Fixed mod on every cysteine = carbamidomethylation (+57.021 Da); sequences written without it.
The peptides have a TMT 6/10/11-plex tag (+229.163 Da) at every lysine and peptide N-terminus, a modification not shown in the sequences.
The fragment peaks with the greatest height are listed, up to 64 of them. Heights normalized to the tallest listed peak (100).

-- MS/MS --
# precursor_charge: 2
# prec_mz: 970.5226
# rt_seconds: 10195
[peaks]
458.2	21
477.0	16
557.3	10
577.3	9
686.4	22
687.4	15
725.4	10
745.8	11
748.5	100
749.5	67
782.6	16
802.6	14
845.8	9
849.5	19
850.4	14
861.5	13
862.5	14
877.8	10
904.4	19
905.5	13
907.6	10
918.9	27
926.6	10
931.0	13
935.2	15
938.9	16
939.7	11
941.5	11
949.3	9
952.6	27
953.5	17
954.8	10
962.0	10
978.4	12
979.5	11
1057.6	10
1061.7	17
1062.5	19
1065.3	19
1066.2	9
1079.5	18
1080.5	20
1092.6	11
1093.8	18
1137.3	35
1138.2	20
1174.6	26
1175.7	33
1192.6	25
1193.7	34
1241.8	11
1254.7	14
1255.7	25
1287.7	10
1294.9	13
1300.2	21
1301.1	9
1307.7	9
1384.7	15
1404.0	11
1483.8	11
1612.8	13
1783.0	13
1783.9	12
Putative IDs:
#1 VEVEYETLPGW(+31.99)K | 90%
Mods: dioxidation on W11 | Monoisotopic mass: 1939.0344 Da | Mass error: -2.0 ppm | Cleavages seen: 7 of 11 | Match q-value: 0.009 | From protein: Adenylosuccinate synthetase isozyme 1 (Adss1, P28650) | Residues whose order the peaks leave open: V1-E2, P9-K12
Explained peaks:
748.5 y_4
861.5 y_5
1254.7 y_8
458.2 b_2
557.3 b_3
686.4 b_4
849.5 b_5
978.4 b_6
1079.5 b_7
1192.6 b_8
577.3 y_2-NH3
1174.6 b_8-H2O

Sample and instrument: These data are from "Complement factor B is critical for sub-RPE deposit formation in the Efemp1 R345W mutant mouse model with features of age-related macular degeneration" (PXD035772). organism=Mus musculus. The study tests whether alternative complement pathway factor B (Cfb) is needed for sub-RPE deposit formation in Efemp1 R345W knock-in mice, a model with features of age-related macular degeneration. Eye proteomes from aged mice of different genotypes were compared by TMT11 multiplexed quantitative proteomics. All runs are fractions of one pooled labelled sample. Enzyme used for proteolysis: trypsin. The instrument was Orbitrap Fusion Lumos, and the fragmentation method was CID. Expect fragment mass errors of up to 0.5 m/z.